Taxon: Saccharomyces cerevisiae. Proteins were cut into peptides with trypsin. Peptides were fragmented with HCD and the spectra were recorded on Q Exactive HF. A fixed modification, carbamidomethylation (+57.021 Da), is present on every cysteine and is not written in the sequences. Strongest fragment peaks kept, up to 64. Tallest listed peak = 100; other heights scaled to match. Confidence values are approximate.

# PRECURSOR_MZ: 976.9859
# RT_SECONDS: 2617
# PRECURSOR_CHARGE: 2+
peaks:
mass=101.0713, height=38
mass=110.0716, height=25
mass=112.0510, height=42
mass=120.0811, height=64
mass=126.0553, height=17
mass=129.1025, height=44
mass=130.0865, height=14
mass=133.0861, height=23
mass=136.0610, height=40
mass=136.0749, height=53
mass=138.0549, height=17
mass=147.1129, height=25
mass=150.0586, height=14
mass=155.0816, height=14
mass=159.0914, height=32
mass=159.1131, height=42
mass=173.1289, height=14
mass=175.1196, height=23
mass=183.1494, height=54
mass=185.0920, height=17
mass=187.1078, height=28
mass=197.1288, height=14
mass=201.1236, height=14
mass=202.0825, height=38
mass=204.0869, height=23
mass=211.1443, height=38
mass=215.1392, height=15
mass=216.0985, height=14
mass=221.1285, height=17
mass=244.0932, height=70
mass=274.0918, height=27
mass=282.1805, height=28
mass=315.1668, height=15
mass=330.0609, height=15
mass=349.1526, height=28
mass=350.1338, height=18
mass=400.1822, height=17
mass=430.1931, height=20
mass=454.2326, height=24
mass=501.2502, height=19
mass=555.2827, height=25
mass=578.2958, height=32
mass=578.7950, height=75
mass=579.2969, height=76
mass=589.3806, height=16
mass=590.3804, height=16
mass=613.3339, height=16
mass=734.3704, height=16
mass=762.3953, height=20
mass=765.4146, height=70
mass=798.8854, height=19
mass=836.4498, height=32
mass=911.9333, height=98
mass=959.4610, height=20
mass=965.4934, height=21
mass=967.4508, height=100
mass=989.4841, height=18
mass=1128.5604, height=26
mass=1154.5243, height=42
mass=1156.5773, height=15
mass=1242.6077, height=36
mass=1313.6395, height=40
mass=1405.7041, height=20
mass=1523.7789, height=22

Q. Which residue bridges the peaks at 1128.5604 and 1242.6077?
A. It works out to 114.0473, which fits asparagine (N) (residue mass 114.0429).

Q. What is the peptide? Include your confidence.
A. SVQDPIANYEAPITSGYK, probability 0.99

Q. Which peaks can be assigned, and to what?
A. 147.1129 (y1); 454.2326 (y4); 555.2827 (y5); 765.4146 (y7); 836.4498 (y8); 965.4934 (y9); 1128.5604 (y10); 1242.6077 (y11); 1313.6395 (y12); 1523.7789 (y14); 762.3953 (y14++); 187.1078 (b2); 315.1668 (b3); 430.1931 (b4); 129.1025 (y1-H2O); 130.0865 (y1-NH3); 159.1131 (a2); 282.1805 (PIA internal); 349.1526 (ANY internal); 101.0713 (Q immonium); 136.0749 (Y immonium)

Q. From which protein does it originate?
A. Protein BFR2 (BFR2, Q06631), residues 467 to 484.

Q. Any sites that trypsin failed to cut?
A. No missed cleavages.

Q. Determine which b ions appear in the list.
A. b2, b3 and b4.